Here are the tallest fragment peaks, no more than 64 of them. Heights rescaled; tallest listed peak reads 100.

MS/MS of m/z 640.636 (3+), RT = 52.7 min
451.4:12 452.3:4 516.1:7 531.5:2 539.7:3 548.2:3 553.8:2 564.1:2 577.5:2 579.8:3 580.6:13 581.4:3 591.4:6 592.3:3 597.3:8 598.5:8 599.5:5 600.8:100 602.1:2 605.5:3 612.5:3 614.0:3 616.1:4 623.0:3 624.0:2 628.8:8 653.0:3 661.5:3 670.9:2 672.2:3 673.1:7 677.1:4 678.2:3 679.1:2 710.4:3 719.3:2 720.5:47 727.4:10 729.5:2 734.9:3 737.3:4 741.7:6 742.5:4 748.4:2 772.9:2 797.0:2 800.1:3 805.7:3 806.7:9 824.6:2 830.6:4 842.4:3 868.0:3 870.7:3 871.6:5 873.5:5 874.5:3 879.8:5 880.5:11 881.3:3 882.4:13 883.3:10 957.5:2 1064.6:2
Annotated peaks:
y5 580.6
y6 +F 727.4
y7 +D 842.4
y8 +D 957.5
y10²⁺ +SR 600.8
b3 +[TMTpro]-GGW 605.5
b4 +D 720.5
b8²⁺ 597.3
y5 13C 581.4
Matches: {"[TMTpro]-GGWDSRDDFNSGFR": "99%"}
Mods: a TMTpro tag on the N-terminus | Formula: C77[13C]7H119N23[15N]2O27 | Matched intensity: 45% | Source protein: Eukaryotic translation initiation factor 4H (EIF4H, Q15056) | Location: 146-159

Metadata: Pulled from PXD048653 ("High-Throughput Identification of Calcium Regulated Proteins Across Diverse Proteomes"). Source species: Homo sapiens. Conditions of this sample: strain: HEK293T; material: cell lysate, soluble fraction after heating; treatment: thermal gradient 42-62 °C (PISA); fraction: 2. Enzyme used for proteolysis: trypsin. Instrument: Orbitrap Eclipse (fragmentation by CID). Fragment tolerance: 0.5 m/z.